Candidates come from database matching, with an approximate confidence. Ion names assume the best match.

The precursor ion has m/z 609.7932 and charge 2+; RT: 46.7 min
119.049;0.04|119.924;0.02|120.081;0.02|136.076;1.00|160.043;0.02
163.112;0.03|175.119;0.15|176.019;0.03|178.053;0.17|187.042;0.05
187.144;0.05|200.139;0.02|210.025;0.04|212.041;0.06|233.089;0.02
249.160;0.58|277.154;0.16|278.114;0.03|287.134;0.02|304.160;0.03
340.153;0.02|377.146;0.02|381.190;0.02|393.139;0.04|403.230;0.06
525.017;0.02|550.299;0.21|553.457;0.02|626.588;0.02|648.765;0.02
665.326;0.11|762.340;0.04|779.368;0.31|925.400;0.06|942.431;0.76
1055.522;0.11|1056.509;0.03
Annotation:
- immonium F, 120.081
- immonium Y, 136.076
- y1+, 175.119
- a2+, 249.160
- b2+, 277.154
- internal YN, 278.114
- y2-NH3+, 287.134
- y2+, 304.160
- internal NDF, 377.146
- internal YND, 393.139
- y3+, 403.230
- y4+, 550.299
- y5+, 665.326
- y6-NH3+, 762.340
- y6+, 779.368
- y7-NH3+, 925.400
- y7+, 942.431
- y8+, 1055.522
Proposed peptide: YLYNDFVER
Probability correct: 99%
Other contenders: none
PTMs: none
Formula: C57H79N13O17
Theoretical neutral mass: 1217.5717 Da
Matched intensity: 85%
Bond coverage: 8 of 8
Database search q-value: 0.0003
Precursor neutral mass: 1217.572 Da
Residues the ladder does not order: none

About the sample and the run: Proteins were digested with trypsin. Recorded with HCD fragmentation (instrument: Q Exactive).